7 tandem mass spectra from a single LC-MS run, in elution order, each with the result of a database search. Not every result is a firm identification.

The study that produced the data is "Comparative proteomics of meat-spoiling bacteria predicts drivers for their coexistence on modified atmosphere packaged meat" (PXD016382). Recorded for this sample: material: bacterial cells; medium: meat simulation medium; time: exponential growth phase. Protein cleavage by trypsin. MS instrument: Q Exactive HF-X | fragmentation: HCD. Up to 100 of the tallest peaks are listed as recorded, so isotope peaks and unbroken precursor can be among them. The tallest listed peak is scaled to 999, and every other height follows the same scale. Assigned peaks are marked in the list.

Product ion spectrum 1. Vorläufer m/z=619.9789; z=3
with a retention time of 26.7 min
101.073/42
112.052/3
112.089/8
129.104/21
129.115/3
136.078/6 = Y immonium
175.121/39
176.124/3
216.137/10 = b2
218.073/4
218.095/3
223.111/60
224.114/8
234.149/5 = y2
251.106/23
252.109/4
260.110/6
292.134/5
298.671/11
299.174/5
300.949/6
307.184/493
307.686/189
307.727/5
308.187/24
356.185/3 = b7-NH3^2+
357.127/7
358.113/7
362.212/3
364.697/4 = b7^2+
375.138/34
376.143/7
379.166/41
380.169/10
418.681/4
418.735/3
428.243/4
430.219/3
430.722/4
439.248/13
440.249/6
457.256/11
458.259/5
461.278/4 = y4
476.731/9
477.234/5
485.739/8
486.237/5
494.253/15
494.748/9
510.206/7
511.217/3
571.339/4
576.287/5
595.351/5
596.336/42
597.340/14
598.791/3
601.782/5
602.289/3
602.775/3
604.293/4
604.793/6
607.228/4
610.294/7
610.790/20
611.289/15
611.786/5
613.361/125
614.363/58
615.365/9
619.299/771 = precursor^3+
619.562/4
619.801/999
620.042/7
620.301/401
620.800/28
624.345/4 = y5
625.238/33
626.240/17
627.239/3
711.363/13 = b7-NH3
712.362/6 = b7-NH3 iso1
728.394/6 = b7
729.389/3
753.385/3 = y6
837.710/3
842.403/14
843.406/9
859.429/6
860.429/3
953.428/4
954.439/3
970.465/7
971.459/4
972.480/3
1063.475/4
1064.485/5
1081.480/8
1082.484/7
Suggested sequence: SKPSVTQM[Oxidation]NNEYVQSK picked at isotope +2
Confidence: tentative, 40%
Could also be: something unlisted (tentative, 60%)
Neutral mass: 1856.915 Da (M+2 peak)

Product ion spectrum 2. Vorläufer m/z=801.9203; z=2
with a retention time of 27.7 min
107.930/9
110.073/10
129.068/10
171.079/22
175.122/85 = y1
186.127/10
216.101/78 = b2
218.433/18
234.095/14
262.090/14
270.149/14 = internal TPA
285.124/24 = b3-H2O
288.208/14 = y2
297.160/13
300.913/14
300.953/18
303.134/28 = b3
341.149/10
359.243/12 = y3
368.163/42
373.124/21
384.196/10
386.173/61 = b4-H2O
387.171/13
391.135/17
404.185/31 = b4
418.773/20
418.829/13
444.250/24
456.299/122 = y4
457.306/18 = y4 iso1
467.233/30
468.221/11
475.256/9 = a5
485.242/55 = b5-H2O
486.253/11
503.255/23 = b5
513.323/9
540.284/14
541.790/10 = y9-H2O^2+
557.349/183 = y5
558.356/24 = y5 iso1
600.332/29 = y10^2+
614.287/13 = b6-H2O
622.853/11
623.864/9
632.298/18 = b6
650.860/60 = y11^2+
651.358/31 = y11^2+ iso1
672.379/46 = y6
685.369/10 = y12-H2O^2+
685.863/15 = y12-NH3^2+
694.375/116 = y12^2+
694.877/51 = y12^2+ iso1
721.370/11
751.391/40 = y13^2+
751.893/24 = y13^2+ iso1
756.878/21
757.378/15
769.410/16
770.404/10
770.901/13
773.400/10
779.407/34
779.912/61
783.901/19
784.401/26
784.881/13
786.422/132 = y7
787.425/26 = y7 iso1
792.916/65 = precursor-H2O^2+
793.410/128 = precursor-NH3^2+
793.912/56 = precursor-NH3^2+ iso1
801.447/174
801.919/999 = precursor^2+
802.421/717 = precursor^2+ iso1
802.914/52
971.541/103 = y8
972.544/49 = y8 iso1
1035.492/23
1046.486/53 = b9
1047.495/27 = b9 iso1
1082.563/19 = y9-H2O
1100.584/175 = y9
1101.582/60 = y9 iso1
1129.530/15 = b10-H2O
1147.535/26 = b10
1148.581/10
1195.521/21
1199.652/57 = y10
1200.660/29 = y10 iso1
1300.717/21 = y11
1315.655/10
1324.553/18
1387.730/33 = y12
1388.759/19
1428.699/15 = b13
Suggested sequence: TNSTVEK[Carbamidomethyl]NDTPAIR
Confidence: good, 90%
Modified residues: carbamidomethylation on K7; Formula: C65H111N21O26; Theoretical neutral mass: 1601.8009 Da; Bond coverage: 13 of 13; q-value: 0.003; Neutral mass: 1601.826 Da

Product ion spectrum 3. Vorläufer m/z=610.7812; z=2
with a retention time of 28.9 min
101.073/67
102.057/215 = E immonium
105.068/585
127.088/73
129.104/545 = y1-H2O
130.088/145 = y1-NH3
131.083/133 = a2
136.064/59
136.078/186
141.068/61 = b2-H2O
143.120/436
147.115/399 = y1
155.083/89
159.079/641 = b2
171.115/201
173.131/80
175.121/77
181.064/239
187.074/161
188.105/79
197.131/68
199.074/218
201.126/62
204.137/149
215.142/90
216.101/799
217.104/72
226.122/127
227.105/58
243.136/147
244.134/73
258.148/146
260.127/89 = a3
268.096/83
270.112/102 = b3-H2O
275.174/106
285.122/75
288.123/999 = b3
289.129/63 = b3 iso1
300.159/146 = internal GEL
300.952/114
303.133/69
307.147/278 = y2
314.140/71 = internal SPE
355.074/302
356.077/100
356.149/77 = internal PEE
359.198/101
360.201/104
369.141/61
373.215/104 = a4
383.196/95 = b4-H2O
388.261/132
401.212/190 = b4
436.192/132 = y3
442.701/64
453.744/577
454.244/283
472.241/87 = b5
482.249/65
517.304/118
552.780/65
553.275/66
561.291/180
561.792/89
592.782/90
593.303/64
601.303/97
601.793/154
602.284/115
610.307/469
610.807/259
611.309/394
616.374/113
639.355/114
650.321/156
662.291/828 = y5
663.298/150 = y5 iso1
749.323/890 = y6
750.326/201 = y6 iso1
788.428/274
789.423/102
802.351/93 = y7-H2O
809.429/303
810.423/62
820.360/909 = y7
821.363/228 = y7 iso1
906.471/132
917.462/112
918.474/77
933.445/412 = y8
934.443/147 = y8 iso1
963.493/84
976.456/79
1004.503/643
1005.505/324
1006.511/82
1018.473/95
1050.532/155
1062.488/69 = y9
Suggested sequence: TGELASPEEC[Carbamidomethyl]K
Confidence: good, 90%
Modified residues: carbamidomethylation on C10; Formula: C49H81N13O21S; Theoretical neutral mass: 1219.5391 Da; Bond coverage: 8 of 10; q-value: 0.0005; Neutral mass: 1219.548 Da

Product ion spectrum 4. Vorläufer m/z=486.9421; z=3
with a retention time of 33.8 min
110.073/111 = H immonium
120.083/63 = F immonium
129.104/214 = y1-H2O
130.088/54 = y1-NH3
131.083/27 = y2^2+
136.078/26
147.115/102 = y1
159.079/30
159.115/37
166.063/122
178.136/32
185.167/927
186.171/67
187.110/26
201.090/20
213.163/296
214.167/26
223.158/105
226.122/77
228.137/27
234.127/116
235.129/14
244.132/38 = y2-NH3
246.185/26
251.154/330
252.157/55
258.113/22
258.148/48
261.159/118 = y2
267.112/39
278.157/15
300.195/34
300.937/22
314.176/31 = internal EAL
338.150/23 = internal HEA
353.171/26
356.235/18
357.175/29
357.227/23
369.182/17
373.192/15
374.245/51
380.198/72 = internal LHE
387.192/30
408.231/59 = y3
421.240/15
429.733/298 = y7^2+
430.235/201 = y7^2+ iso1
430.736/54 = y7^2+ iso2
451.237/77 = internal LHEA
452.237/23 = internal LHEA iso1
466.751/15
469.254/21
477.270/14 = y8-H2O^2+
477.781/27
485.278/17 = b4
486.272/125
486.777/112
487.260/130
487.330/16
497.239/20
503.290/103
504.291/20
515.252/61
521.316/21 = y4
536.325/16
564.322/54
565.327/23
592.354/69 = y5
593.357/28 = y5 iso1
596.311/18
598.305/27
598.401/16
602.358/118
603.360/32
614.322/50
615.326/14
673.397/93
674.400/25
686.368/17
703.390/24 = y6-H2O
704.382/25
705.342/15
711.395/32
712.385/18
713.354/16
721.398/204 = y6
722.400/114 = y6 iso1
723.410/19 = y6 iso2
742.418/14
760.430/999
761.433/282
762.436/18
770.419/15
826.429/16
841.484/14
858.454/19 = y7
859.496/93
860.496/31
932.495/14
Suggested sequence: DIQKLHEALFNK picked at isotope +3
Confidence: fair, 75%
Could also be: DIQ[Deamidated]KLHEALFNK picked at isotope +2 (speculative, 15%)
Neutral mass: 1457.804 Da (M+3 peak)

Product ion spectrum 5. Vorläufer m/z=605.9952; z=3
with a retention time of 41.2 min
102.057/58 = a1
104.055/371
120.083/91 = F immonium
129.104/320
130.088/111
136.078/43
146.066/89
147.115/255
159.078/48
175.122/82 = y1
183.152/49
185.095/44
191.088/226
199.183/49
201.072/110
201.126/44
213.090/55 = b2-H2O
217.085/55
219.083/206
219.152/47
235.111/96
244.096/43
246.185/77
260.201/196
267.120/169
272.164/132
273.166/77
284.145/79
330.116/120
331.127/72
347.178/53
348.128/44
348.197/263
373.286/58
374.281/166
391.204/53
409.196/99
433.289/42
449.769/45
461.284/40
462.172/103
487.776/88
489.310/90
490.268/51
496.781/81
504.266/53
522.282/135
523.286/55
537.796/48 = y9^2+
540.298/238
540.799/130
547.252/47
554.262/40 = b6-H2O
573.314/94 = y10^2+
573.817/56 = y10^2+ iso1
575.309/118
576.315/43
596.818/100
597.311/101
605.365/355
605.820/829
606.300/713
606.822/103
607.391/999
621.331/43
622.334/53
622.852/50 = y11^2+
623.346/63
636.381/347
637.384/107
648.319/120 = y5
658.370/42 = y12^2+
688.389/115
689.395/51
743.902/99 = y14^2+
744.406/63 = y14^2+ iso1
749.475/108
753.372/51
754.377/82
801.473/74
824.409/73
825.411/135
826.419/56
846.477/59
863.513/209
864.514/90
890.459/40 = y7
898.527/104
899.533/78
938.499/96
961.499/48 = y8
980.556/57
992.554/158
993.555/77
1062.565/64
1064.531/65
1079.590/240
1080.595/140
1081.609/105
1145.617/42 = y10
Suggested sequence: ETVGNAVALANKPNFDR
Confidence: good, 90%
Modified residues: none; Formula: C78H126N24O26; Theoretical neutral mass: 1814.9275 Da; Bond coverage: 9 of 16; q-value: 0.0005; Neutral mass: 1814.964 Da

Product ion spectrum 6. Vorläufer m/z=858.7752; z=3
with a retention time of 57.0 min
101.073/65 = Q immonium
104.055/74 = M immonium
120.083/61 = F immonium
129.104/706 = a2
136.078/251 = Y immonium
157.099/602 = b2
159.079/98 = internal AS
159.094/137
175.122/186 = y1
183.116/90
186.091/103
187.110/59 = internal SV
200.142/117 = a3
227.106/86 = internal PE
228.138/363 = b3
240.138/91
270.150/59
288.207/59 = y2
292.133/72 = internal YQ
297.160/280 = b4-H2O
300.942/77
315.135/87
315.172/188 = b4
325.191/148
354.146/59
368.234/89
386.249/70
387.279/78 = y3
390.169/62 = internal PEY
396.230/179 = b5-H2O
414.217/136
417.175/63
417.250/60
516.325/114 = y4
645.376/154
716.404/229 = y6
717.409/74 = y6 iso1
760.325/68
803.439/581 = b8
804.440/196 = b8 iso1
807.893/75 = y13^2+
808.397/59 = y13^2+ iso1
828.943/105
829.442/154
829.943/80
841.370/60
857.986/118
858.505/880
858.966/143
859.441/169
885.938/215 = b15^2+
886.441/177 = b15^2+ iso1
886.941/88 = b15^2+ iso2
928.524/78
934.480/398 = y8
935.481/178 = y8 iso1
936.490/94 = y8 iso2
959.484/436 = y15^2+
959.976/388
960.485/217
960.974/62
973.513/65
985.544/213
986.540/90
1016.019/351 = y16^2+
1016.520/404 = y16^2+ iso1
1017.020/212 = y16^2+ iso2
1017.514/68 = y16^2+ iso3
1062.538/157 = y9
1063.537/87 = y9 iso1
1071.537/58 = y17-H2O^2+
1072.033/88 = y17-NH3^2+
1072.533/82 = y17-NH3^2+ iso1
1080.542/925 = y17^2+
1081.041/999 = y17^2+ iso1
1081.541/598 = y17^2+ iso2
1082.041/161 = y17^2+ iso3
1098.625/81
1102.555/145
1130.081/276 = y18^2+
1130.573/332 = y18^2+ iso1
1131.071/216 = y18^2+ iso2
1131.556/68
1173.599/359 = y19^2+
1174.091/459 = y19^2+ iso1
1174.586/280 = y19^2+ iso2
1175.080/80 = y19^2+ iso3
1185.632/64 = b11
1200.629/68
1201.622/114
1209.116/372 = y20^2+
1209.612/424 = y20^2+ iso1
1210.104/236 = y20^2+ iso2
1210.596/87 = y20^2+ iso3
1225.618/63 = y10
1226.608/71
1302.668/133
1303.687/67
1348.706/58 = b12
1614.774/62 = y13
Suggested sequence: GVASVELFRPEYYQMSAEEVIR picked at isotope +1
Confidence: firm, 99%
Modified residues: none; Formula: C115H177N29O36S; Theoretical neutral mass: 2572.2632 Da; Bond coverage: 18 of 21; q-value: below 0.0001; Neutral mass: 2573.304 Da (M+1 peak)

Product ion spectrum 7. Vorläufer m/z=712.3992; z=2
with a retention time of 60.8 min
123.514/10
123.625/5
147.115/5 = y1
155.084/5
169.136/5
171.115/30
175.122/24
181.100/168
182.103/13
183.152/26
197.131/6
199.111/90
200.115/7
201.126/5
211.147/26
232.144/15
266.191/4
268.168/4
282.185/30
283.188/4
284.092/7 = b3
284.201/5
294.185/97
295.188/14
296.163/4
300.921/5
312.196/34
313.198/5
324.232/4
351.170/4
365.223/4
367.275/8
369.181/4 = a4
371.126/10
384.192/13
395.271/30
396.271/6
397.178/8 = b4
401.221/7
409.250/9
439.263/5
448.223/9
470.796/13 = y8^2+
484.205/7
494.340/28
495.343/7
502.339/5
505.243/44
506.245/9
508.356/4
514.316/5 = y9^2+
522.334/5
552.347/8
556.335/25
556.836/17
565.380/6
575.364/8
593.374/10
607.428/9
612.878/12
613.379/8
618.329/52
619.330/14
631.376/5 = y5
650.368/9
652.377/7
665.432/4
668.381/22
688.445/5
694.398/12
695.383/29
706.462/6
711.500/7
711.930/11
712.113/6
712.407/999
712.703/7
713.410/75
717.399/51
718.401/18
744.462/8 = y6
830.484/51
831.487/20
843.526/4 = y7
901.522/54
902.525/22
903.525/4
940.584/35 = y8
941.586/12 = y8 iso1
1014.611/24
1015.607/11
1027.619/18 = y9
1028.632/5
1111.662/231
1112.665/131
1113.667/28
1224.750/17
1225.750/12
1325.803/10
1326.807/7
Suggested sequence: D[Dehydrated]GEISPVLELIEK
Confidence: speculative, 25%
Could also be: DGE[Dehydrated]ISPVLELIEK (speculative, 10%); something unlisted (fair, 65%)
Neutral mass: 1422.784 Da